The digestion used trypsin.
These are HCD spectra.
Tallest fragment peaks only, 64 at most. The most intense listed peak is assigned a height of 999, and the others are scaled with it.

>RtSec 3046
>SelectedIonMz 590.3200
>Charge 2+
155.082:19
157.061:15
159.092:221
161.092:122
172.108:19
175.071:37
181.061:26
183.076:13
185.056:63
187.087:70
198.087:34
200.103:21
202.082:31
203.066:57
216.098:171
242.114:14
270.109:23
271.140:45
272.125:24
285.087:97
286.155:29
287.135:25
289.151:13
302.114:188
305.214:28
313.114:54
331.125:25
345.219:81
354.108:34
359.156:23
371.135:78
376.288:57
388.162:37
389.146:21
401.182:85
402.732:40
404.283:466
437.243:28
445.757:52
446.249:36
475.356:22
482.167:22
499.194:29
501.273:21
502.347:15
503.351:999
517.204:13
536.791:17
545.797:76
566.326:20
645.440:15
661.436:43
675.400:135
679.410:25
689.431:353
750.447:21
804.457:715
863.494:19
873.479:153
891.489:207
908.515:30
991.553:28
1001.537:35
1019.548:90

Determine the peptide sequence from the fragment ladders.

Given a precursor m/z of 590.3200 and a charge of 2+, the neutral mass equals 1178.625 Da.

Reading the b ions from the N-terminus, with a proton (1.007) as the start:
b1 404.283: +403.276 = V with the terminal +304.21
b2 503.351: +99.068 = V
b3 689.431: +186.080 = W
b4 804.457: +115.026 = D
b5 891.489: +87.032 = S
b6 1019.548: +128.059 = Q
From: last b ion; to: whole peptide (MH+ - H2O); difference: 142.07 = a mass that would fit A + A

Reading, N- to C-terminus: [TMTpro]-VVWDSQ{142.07} (unresolved stretches are given as masses).

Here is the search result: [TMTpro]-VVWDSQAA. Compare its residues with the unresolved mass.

The gap of 142.07 is AA, calculated 142.074.
Peptide mass: 1178.626 Da (calculated).

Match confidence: confident
Peak identities: 161.092 y2, 289.151 y3, 404.283 b1, 503.351 b2, 689.431 b3, 804.457 b4, 891.489 b5, 1019.548 b6, 271.140 y3-H2O, 272.125 y3-NH3, 359.156 y4-NH3, 873.479 b5-H2O, 1001.537 b6-H2O, 376.288 a1, 475.356 a2, 661.436 a3, 863.494 a5, 991.553 a6, 172.108 internal QA-CO, 175.071 internal DS-CO, 185.056 internal DS-H2O, 198.087 internal SQ-H2O, 200.103 internal QA, 203.066 internal DS, 216.098 internal SQ, 286.155 internal VW, 287.135 internal SQA, 302.114 internal WD, 313.114 internal DSQ-H2O, 331.125 internal DSQ, 371.135 internal WDS-H2O, 389.146 internal WDS, 401.182 internal VWD, 517.204 internal WDSQ, 159.092 immonium W, 305.214 tag ion